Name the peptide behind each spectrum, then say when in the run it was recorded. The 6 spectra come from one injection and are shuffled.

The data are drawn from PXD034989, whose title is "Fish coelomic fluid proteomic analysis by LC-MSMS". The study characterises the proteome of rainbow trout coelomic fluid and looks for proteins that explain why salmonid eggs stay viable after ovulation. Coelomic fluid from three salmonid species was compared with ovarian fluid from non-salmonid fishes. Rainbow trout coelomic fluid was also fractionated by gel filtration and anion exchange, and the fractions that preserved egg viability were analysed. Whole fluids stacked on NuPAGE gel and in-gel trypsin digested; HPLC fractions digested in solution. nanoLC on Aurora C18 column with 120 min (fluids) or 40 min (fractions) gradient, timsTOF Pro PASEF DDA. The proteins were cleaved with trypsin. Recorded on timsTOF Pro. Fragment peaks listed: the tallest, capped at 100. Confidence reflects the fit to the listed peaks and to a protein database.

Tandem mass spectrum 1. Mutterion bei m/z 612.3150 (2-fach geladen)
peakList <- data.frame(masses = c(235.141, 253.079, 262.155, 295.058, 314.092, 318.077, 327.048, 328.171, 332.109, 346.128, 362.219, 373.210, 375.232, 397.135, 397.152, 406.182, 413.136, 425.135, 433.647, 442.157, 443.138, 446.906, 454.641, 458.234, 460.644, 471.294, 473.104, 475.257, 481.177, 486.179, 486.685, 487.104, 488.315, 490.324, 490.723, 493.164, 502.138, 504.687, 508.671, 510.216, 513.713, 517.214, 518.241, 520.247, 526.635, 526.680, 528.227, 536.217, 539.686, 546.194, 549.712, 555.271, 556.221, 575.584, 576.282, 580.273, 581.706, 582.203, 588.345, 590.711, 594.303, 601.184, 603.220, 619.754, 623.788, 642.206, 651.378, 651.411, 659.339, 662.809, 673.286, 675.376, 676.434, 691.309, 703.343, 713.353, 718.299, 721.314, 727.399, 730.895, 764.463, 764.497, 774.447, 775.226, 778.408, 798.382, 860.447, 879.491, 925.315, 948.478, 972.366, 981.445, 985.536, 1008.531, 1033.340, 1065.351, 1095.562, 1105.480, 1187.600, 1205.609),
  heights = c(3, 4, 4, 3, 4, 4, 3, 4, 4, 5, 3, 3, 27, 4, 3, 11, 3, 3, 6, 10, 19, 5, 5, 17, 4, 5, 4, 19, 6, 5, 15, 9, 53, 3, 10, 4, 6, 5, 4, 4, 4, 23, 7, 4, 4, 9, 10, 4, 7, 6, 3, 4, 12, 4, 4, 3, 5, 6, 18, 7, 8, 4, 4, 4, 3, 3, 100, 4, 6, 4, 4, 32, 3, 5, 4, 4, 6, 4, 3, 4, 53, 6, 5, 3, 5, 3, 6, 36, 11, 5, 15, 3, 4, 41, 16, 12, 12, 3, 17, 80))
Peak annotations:
651.378: y5
764.463: y6
488.315: y4
1008.531: y8
879.491: y7
375.232: y3
443.138: b4-NH3
1095.562: y9
556.221: b5-NH3
442.157: b4-H2O
718.299: b6-H2O
471.294: y4-NH3
332.109: int SED
Best hit: QSEDLYLLSR
P(correct): 99%
tR = 52.4 min

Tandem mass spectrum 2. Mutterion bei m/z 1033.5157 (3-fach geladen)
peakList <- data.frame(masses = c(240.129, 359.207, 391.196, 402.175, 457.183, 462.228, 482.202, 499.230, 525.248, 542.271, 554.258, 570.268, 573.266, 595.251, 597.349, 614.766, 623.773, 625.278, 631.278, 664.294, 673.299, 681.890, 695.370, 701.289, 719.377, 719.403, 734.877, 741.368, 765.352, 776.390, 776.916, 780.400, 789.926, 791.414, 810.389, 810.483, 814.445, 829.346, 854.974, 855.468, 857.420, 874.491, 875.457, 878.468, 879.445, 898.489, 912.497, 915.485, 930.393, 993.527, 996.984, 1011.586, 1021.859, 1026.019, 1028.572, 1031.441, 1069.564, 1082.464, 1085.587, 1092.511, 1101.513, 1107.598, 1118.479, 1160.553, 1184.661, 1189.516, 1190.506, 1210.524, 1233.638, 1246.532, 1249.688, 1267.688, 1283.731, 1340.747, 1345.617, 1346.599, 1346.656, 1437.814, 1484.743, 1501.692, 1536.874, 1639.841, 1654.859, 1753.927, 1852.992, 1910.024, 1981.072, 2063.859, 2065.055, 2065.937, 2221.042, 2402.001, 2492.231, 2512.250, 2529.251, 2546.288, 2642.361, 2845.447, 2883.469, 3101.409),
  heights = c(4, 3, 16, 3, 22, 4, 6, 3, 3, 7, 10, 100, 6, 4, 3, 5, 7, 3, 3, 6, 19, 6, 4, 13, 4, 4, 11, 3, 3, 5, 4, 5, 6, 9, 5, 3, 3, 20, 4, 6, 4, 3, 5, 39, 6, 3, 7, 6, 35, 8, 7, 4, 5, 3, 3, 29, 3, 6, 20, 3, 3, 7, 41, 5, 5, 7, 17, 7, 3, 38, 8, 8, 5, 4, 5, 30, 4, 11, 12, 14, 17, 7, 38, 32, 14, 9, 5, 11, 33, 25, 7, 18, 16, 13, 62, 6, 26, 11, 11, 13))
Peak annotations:
570.268: b6
2529.251: y23
1118.479: y9
1246.532: y11
1654.859: b16
930.393: y7
1753.927: b17
1031.441: y8
2642.361: y24
457.183: b5
829.346: y6
673.299: y12++
391.196: y3
1501.692: y14
1852.992: b18
2512.250: y23-NH3
701.289: y5
1484.743: b14
554.258: y4
1910.024: b19
993.527: b10
623.773: y11++
1189.516: y10
996.984: y18++
542.271: a6
664.294: y12-H2O++
1345.617: y12
1981.072: b20
614.766: y11-H2O++
780.400: b8
595.251: y10++
1101.513: y20-H2O++
765.352: y6-CH4SO
Best hit: GC(+57.02)PAALPLVNIYNTLGVVGASTTQM(+15.99)YSER
P(correct): 99%
tR = 96.2 min

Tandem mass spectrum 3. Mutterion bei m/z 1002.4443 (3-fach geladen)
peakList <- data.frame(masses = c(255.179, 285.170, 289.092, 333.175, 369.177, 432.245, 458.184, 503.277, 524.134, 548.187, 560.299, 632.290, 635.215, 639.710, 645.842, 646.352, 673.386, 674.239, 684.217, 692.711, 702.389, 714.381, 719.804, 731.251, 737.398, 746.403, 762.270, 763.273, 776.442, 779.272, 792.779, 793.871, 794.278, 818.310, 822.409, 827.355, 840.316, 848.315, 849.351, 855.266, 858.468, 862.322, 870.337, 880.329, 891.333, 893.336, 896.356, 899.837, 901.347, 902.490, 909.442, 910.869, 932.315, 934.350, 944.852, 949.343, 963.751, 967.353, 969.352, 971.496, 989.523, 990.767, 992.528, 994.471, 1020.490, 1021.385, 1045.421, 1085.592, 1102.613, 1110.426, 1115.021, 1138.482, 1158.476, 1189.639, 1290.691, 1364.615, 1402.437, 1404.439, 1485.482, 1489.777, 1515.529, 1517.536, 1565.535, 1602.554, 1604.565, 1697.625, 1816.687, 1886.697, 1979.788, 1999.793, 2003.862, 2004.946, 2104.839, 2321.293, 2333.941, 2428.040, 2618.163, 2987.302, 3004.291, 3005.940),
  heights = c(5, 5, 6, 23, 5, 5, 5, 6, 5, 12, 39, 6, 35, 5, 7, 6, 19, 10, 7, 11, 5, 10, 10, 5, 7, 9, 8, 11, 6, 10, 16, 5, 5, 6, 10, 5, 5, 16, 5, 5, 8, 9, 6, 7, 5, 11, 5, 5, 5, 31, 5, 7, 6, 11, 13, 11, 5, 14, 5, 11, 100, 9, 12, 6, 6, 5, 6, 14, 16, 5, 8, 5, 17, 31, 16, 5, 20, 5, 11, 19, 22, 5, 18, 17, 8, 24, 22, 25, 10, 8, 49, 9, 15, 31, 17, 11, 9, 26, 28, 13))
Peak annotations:
989.523: y10
560.299: y6
635.215: b5
902.490: y9
1189.639: y12
1886.697: b17-NH3
1697.625: b15-H2O
333.175: y3
1515.529: b13
1816.687: b16
1402.437: b12
673.386: y7
1602.554: b14
1290.691: y13
1102.613: y11
967.353: b9
1085.592: y11-NH3
548.187: b4
949.343: b9-H2O
971.496: y10-H2O
2428.040: b22-H2O
674.239: b6-H2O
779.272: b7
862.322: b8-H2O
2618.163: y25
1999.793: b18-NH3
880.329: b8
737.398: y15-NH3++
645.842: y13++
503.277: y5
702.389: y14++
1364.615: y26-H2O++
432.245: y4
Best hit: VC(+57.02)QC(+57.02)SGSTSC(+57.02)C(+57.02)DISLTSISQTLGAVGEK
P(correct): 99%
tR = 80.0 min

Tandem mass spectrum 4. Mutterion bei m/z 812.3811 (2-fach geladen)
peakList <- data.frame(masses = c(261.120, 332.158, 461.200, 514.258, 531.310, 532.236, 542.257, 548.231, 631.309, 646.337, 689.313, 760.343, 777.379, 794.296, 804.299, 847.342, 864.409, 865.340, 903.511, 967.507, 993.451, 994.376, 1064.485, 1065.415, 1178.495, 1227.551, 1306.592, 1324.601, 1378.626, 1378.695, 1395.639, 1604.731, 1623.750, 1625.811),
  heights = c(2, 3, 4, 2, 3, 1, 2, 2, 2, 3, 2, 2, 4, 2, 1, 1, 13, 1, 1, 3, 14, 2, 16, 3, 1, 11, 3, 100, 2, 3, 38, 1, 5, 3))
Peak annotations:
1324.601: y12
1395.639: y13
1064.485: y10
993.451: y9
864.409: y8
1227.551: y11
1623.750: precursor
777.379: y7
461.200: int PYAE
646.337: y6
1306.592: y12-H2O
332.158: int APY
531.310: y5
631.309: b6
542.257: b5-H2O
689.313: y13-H2O++
548.231: int PYAES
261.120: int PY
760.343: b7
Best hit: EVAPYAESMDAEALK
P(correct): 99%
tR = 54.5 min

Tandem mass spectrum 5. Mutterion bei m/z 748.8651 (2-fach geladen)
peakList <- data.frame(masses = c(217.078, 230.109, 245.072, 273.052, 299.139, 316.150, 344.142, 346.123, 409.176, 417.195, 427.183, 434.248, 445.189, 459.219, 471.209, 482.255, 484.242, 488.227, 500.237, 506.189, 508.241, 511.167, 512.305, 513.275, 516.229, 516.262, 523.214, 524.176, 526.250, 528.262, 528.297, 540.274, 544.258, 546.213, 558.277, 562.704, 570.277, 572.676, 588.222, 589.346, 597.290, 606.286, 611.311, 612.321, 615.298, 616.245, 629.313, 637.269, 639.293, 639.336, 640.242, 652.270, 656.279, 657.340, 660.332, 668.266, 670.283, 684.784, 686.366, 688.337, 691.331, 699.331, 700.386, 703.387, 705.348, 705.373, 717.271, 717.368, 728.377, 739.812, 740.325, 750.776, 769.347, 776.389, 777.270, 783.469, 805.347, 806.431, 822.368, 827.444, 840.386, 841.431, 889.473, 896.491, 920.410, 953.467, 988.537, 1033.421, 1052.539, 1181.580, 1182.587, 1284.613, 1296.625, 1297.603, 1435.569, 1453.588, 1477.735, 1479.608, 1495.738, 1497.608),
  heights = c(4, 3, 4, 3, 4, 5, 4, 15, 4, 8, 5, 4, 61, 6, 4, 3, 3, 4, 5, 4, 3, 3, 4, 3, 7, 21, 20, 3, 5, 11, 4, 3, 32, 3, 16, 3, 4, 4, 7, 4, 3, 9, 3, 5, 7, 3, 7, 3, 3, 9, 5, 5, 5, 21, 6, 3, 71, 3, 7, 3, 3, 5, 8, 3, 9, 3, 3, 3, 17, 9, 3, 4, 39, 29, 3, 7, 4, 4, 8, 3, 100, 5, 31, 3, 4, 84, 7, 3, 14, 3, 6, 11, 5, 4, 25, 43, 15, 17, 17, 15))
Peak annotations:
840.386: y7
953.467: y8
670.283: y5
445.189: b4
769.347: y6
544.258: b5
889.473: y8-CH4SO
776.389: y7-CH4SO
516.262: a5
657.340: b6
523.214: y4
728.377: b7
346.123: int TDE
1052.539: y9
606.286: y5-CH4SO
705.348: y6-CH4SO
639.336: b6-H2O
700.386: a7
822.368: y7-H2O
417.195: a4
988.537: y9-CH4SO
459.219: y4-CH4SO
427.183: b4-H2O
652.270: y5-H2O
526.250: b5-H2O
699.331: y12++
316.150: b3
506.189: y4-NH3
344.142: int DEV
409.176: y3
827.444: b8
524.176: int FNDM(+15.99)
1181.580: y10
Best hit: VTDEVIAVFNDM(+15.99)K
P(correct): 99%
tR = 63.4 min

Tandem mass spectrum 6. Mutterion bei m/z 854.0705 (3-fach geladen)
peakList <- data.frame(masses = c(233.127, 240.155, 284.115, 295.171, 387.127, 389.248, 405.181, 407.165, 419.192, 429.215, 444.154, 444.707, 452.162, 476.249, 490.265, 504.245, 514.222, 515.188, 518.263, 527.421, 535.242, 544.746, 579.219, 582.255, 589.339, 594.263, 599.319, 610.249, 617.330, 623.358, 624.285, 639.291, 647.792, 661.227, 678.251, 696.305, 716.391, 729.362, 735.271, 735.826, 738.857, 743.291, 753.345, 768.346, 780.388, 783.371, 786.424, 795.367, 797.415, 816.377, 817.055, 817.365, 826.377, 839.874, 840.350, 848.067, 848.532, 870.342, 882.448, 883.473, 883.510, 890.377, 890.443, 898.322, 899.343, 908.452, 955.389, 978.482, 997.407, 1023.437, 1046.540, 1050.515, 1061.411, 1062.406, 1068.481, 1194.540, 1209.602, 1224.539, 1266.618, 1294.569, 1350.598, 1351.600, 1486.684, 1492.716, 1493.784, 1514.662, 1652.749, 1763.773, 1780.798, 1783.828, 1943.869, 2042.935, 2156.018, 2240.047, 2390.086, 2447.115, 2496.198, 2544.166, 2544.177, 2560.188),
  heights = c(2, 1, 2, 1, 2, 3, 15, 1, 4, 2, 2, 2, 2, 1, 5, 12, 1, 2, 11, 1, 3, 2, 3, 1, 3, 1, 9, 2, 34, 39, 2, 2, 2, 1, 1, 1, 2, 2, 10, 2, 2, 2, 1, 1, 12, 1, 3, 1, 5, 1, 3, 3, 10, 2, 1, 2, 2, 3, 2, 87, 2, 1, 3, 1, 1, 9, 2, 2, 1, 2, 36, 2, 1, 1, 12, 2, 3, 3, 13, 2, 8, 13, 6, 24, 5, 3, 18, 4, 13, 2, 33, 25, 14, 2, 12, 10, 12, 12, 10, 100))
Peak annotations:
2560.188: precursor
883.473: y7
623.358: y5
1046.540: y8
617.330: b6
1943.869: y15
2042.935: y16
1492.716: y12
1652.749: y13
405.181: b4
2156.018: y17
1351.600: b12
1266.618: y10
1780.798: y14
1068.481: b9
780.388: b7
2390.086: y19
518.263: b5
2447.115: y20
908.452: b8
599.319: b6-H2O
490.265: a5
1763.773: y14-NH3
1514.662: b13
786.424: y6
389.248: y3
1209.602: y9
890.443: b8-H2O
589.339: a6
848.067: precursor-H2O+++
444.154: int C(+57.02)PEG
716.391: b7-CH4SO
610.249: int PEGYY
515.188: int QC(+57.02)PE
1294.569: b11
816.377: y20+++
Best hit: IGSM(+15.99)LVYQC(+57.02)PEGYYPYPHLTR
P(correct): 99%
tR = 68.0 min